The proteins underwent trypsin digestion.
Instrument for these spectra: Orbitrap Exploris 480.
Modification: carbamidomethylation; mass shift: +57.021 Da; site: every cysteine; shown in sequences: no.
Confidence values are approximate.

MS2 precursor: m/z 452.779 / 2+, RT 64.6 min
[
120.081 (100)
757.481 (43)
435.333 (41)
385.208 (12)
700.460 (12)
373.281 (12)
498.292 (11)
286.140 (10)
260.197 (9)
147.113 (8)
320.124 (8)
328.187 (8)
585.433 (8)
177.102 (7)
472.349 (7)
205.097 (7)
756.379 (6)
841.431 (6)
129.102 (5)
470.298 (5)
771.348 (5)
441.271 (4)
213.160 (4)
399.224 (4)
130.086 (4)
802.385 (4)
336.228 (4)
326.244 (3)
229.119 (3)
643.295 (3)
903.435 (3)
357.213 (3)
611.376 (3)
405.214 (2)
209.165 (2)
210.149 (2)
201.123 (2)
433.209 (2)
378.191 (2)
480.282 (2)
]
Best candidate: FGDIVLLK
Match confidence: 99%
Modifications: none | Matched intensity: 73% | Backbone bonds with an ion: 7 of 7 | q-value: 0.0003
What each peak is:
  120.08 Imm-F
  129.10 y1-H2O
  130.09 y1-NH3
  147.11 y1
  177.10 a2
  201.12 internal-DI-CO
  205.10 b2
  213.16 internal-IV
  229.12 internal-DI
  260.20 y2
  286.14 internal-GDI
  320.12 b3
  326.24 internal-IVL
  328.19 internal-DIV
  373.28 y3
  385.21 internal-GDIV
  405.21 a4
  433.21 b4
  441.27 internal-DIVL
  472.35 y4
  585.43 y5
  700.46 y6
  757.48 y7